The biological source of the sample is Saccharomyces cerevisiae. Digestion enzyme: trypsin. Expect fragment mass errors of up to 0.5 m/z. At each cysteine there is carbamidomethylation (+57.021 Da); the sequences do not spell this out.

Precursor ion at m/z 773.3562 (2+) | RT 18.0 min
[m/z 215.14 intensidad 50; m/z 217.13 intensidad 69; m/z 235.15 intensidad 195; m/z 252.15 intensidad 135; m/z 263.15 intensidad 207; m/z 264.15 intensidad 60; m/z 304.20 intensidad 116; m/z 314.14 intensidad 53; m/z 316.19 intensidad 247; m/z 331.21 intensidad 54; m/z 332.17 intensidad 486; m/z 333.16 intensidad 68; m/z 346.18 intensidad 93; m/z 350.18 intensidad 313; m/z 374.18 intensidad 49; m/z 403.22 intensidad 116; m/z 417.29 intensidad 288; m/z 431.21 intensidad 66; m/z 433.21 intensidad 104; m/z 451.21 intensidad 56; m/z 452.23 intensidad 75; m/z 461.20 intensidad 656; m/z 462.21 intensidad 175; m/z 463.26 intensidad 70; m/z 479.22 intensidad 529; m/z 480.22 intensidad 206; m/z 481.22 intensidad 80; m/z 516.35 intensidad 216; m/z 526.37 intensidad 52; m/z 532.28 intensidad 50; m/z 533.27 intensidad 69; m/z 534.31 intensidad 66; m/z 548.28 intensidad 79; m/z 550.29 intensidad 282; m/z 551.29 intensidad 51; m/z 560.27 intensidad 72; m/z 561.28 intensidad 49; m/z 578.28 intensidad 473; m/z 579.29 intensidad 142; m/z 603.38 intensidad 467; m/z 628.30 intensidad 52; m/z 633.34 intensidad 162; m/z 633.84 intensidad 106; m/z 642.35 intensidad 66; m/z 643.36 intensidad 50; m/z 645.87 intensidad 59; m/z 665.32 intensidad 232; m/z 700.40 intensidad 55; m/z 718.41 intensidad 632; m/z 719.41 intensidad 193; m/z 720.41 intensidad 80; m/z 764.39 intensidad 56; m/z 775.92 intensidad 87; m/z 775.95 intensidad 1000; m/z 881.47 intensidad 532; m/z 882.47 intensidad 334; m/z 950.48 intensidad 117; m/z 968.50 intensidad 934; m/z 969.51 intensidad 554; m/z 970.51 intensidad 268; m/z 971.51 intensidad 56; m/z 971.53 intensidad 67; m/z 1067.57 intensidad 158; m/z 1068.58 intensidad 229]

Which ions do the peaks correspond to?
304.20,y2 +ER
417.29,y3 +L
516.35,y4 +V
603.38,y5 +S
718.41,y6 +D
881.47,y7 +Y
968.50,y8 +S
1067.57,y9 +V
642.35,y11²⁺ +SE
263.15,b2 +DF
350.18,b3 +S
479.22,b4 +E
578.28,b5 +V
665.32,b6 +S
700.40,y6-H2O
950.48,y8-H2O
633.34,y11-H2O²⁺
332.17,b3-H2O
461.20,b4-H2O
560.27,b5-H2O
235.15,a2
451.21,a4
550.29,a5
764.39,precursor-H2O²⁺
462.21,b4-H2O+i
480.22,b4+i
579.29,b5+i
719.41,y6+i
882.47,y7+i
969.51,y8+i

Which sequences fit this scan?
- DFSEVSYDSVLER: 99%

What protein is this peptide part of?
Cofilin (COF1, Q03048), residues 123 to 135.

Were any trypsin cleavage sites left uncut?
None present.

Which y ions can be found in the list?
y2, y3, y4, y5, y6, y7, y8, y9 and y11.

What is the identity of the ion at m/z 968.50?
For m/z 968.50, the assignment is y8: the last 8 residues (SYDSVLER), charge 1+.